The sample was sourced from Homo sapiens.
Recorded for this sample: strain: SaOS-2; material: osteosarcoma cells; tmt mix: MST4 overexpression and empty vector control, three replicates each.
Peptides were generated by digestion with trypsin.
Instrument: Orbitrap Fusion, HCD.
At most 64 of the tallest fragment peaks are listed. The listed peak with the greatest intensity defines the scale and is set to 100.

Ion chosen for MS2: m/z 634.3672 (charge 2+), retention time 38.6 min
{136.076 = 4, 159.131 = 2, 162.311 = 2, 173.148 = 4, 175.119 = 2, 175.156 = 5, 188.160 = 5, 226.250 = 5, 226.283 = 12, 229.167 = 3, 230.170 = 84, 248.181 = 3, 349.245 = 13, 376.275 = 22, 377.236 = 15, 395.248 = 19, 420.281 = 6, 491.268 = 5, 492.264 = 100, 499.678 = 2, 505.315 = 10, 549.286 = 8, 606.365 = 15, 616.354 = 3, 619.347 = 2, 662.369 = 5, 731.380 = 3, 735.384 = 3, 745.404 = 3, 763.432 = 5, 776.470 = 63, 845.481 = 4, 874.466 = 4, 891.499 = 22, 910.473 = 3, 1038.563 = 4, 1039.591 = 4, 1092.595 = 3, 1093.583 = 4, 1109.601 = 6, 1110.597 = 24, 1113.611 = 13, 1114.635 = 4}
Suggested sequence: (+229.16)-FN(+0.98)GITEK(+229.16)
Chance of being right: 0.99
Elemental formula: C52[13C]8H96N10[15N]2O17 | Theoretical neutral mass: 1266.7225 Da | Mass error: -2.1 ppm | Matched intensity: 68% | Bonds covered: 6 of 6 | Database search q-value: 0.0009 | Precursor neutral mass: 1266.720 Da
Peak labels: 230.170 cleaved tag, 349.245 a1+, 376.275 y1+, 377.236 b1+, 492.264 b2+, 505.315 y2+, 549.286 b3+, 606.365 y3+, 662.369 b4+, 745.404 b5-H2O+, 776.470 y5+, 891.499 y6+